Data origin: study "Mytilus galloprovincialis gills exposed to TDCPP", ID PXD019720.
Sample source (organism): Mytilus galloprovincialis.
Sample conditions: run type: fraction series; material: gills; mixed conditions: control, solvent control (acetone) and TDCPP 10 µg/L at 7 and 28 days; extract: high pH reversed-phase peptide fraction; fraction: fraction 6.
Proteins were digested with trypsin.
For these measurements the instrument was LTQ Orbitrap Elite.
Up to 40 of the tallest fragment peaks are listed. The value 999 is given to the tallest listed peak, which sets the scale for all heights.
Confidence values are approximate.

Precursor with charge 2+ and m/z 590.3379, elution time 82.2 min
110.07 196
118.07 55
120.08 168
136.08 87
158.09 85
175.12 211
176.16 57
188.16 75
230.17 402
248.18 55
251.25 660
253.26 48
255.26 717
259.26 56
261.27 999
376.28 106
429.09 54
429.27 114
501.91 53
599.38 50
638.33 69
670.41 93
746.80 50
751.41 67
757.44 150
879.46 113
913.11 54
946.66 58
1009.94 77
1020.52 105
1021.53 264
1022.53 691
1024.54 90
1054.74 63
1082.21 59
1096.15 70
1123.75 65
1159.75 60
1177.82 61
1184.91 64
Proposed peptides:
  [TMT6plex]-AQIGASFTR (very high)
Modifications: a TMT 6/10/11-plex tag on the N-terminus | Formula: C49[13C]4H87N14[15N]O15 | Cleavages seen: 7 of 8 | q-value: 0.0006 | Observed mass: 1178.661 Da
Explained peaks: imm. F (120.08) | y1-NH3 (158.09) | y1 (175.12) | intact tag (230.17) | b2 (429.27) | b4 (599.38) | y6 (638.33) | b5 (670.41) | y7 (751.41) | b6 (757.44) | y8 (879.46)